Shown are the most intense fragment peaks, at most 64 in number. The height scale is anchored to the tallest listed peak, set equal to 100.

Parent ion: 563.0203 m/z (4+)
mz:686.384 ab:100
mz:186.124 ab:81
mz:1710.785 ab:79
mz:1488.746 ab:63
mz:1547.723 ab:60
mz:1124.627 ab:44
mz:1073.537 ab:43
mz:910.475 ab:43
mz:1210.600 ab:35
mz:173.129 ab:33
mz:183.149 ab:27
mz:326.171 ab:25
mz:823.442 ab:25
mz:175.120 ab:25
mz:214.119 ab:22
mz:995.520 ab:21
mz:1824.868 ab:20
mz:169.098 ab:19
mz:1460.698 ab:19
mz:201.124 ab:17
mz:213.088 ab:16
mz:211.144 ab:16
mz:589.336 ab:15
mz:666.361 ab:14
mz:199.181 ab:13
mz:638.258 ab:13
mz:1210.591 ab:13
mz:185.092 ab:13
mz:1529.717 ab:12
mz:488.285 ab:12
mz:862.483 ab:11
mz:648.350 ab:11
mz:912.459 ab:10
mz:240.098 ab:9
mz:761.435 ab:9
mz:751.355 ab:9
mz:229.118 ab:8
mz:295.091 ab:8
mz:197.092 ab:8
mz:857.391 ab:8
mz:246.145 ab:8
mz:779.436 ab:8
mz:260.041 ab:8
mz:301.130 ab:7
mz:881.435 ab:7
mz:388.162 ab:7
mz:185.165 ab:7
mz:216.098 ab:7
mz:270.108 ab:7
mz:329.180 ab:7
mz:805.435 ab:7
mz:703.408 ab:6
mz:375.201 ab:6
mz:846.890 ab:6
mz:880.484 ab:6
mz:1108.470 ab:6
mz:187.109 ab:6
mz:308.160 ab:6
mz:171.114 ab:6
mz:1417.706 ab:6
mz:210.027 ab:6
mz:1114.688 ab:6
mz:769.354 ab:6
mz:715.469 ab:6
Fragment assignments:
y6 686.384
a2 186.124
y14 1710.785
y13 1547.723
y9 1073.537
y8 910.475
y10 1210.600
internal PL-28 183.149
internal DPL 326.171
y7 823.442
y1 175.120
b2 214.119
y12 1460.698
internal DP 213.088
internal PL 211.144
y5 589.336
internal DP-28 185.092
y13-18 1529.717
y4 488.285
b2-17 197.092
internal YH 301.130
internal SYH 388.162
y7-18 805.435
y3 375.201
y14-18^2+ 846.890
Possible peptides:
- NVDPLYSSYHYSHPTLAER: near certain
PTMs: none | Monoisotopic mass: 2248.0549 Da | Mass error: -1.2 ppm | Share of listed intensity explained: 60% | Cleavages seen: 13 of 18 | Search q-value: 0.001 | Organism: Saccharomyces cerevisiae | Precursor neutral mass: 2248.052 Da | Stretches of unproven order: N1-V2, D3-L5, S8-Y9, A17-E18

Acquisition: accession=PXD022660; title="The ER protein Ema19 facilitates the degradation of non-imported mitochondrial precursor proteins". Species in the dataset: Chlamydomonas reinhardtii and Saccharomyces cerevisiae. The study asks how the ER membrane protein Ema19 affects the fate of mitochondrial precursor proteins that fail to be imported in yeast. Recorded for this sample: material: cell lysate; medium: full medium with 2% glucose; extract: GFP-Trap co-immunoprecipitation, on-bead tryptic digest. Digestion enzyme: trypsin. The instrument used was Q Exactive HF. The software merged each recognised isotope cluster into one peak at charge 1.